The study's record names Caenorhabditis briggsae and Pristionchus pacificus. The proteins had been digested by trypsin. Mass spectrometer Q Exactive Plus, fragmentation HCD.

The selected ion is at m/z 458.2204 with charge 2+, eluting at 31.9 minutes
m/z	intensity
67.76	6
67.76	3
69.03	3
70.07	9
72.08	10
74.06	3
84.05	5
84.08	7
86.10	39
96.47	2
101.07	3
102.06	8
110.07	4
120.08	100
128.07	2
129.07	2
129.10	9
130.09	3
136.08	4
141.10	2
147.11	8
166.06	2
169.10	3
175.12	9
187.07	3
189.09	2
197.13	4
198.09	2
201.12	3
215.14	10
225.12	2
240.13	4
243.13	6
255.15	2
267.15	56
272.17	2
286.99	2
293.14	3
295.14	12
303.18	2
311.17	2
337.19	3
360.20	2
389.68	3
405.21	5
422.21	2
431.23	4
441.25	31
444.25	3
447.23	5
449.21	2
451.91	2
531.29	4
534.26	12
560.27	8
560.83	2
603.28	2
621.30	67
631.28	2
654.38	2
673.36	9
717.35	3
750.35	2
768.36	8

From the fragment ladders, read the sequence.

The precursor m/z of 458.2204 at charge 2+ translates to a neutral mass of 914.426 Da.

y series, read from the C-terminus, beginning at water plus a proton (19.018):
y1 175.12: +156.10 = R
y3 360.20: +185.08 = a gap that may be A + N, or G + Q (this step gives no order)
y4 447.23: +87.03 = S
y5 534.26: +87.03 = S
y6 621.30: +87.04 = S
y7 768.36: +147.06 = F
MH+ exceeds the last y ion by 147.07, corresponding to F

Putting the steps together: FFSSS(185.08 Da)R. This is not a full sequence.

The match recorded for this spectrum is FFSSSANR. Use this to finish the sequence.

Gap 185.08 -> AN (185.080)
The peptide's calculated mass is 914.425 Da.

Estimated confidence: very strong
Annotation:
  175.12 y1
  360.20 y3
  447.23 y4
  534.26 y5
  621.30 y6
  768.36 y7
  295.14 b2
  603.28 y6-H2O
  750.35 y7-H2O
  267.15 a2
  449.21 prec-H2O 2+
  120.08 imm(F)